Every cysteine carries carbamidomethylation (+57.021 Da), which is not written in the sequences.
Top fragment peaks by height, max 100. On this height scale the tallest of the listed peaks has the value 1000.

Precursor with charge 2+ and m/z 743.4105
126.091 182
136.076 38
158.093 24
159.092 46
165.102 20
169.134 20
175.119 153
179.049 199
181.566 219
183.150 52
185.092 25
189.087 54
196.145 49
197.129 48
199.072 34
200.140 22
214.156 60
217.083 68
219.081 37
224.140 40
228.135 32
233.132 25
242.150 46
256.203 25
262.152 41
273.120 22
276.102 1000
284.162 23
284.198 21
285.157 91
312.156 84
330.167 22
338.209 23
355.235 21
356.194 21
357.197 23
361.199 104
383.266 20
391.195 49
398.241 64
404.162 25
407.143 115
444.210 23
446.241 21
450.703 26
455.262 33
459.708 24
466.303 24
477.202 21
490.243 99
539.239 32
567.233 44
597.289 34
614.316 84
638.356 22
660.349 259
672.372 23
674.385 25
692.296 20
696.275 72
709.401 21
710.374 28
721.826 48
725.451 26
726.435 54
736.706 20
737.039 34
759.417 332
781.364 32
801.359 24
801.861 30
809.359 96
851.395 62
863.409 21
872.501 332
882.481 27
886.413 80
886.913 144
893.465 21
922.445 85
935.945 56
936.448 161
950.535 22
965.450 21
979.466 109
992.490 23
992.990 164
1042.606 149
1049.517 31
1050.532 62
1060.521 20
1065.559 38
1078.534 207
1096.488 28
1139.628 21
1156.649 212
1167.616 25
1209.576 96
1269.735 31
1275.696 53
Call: DTLNK(ac)LVK(ac)EWR (confidence 90%)
Mods: acetylation on K5 and acetylation on K8 | Molecular formula: C67H108N18O20 | Theoretical neutral mass: 1484.7987 Da | Share of listed intensity explained: 34% | Cleavages seen: 9 of 10 | Protein's organism: Saccharomyces cerevisiae | Order not fixed by the main ion series: D1-T2
Marked peaks:
126.091 → imm K(ac)-NH3
158.093 → y1-NH3
159.092 → imm W
175.119 → y1
189.087 → a2
199.072 → b2-H2O
217.083 → b2
312.156 → b3-H2O
330.167 → b3
361.199 → y2
383.266 → internal K(ac)LV
398.241 → internal LNK(ac)
444.210 → b4
490.243 → y3
597.289 → b5-NH3
614.316 → b5
660.349 → y4
710.374 → b6-NH3
759.417 → y5
872.501 → y6
1042.606 → y7
1139.628 → y8-NH3
1156.649 → y8
1269.735 → y9

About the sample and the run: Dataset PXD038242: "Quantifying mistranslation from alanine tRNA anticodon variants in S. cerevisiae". Sample: Saccharomyces cerevisiae. Experimental condition: material: cells; medium: medium lacking leucine and uracil. The digest was prepared with trypsin. Instrument and fragmentation method: Orbitrap Eclipse, HCD.